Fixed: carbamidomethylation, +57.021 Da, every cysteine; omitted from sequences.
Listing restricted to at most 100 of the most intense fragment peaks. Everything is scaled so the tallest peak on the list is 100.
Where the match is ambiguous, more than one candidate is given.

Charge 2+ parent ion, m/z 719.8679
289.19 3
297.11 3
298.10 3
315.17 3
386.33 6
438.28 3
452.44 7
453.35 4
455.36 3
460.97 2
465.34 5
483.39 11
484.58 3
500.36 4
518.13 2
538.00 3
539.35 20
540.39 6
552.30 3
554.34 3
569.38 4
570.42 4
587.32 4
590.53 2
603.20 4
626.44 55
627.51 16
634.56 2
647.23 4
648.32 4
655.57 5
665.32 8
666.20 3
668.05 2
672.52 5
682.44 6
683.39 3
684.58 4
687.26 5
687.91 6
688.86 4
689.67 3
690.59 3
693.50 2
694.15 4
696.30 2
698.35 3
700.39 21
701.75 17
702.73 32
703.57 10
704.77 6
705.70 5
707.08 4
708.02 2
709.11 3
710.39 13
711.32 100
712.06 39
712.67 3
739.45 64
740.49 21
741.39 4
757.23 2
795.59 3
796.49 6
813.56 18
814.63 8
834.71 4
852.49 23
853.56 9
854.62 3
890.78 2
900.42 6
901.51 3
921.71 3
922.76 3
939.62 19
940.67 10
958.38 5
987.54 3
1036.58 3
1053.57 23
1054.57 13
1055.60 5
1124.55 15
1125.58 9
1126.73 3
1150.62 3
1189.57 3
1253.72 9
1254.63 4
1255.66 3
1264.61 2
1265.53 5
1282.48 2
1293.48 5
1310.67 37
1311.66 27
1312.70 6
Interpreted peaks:
289.19: y2+
452.44: y3+
539.35: y4+
626.44: y5+
739.45: y6+
852.49: y7+
939.62: y8+
1053.57: y9+
1124.55: y10+
1253.72: y11+
1310.67: y12+
315.17: b3+
386.33: b4+
500.36: b5+
587.32: b6+
700.39: b7+
813.56: b8+
987.54: b10+
1150.62: b11+
1264.61: b12+
1036.58: y9-NH3+
483.39: b5-NH3+
569.38: b6-H2O+
570.42: b6-NH3+
682.44: b7-H2O+
795.59: b8-H2O+
796.49: b8-NH3+
711.32: parent-H2O++
484.58: b5-NH3+ iso1
540.39: y4+ iso1
740.49: y6+ iso1
814.63: b8+ iso1
853.56: y7+ iso1
940.67: y8+ iso1
1054.57: y9+ iso1
1125.58: y10+ iso1
1254.63: y11+ iso1
1311.66: y12+ iso1
Sequence: KGEANSILSSYNR, 0.99
Modifications: none; Calculated monoisotopic mass: 1437.7212 Da; Bond coverage: 12 of 12; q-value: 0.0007; Precursor neutral mass: 1437.721 Da; Stretches of unproven order: none

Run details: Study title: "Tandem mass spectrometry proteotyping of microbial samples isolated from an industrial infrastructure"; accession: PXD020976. Digestion of the proteins employed trypsin. Note that the instrument was LTQ Orbitrap. Fragment m/z values are accurate only to about 0.5.